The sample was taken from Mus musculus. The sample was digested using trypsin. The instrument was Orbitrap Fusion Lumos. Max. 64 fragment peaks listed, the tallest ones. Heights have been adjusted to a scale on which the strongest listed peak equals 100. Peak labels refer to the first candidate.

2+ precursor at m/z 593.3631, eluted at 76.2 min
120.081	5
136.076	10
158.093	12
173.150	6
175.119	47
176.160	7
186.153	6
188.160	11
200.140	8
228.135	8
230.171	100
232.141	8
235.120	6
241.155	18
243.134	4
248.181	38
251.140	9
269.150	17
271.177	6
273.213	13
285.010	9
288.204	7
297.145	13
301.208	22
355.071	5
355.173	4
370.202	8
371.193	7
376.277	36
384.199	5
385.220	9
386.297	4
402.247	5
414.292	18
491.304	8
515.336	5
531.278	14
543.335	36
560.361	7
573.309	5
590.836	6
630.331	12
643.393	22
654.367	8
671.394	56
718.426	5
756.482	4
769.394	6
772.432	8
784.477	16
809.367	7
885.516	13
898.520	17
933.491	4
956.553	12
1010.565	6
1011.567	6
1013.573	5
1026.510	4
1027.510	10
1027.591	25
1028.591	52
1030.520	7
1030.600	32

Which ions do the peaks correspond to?
175.119: y1+; 288.204: y2+; 402.247: y3+; 515.336: y4+; 643.393: y5+; 772.432: y6+; 885.516: y7+; 301.208: b1+; 414.292: b2+; 543.335: b3+; 671.394: b4+; 784.477: b5+; 898.520: b6+; 158.093: y1-NH3+; 271.177: y2-NH3+; 385.220: y3-NH3+; 654.367: b4-NH3+; 273.213: a1+; 386.297: a2+; 756.482: a5+; 371.193: internal LEQ; 230.171: whole tag

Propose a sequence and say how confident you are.
[TMT6plex]-ALEQINIR, 99%

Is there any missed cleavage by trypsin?
It has none.

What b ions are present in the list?
b1, b2, b3, b4, b5 and b6.

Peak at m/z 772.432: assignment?
Identity of m/z 772.432: y6+ - the last 6 residues (EQINIR), charge 1+.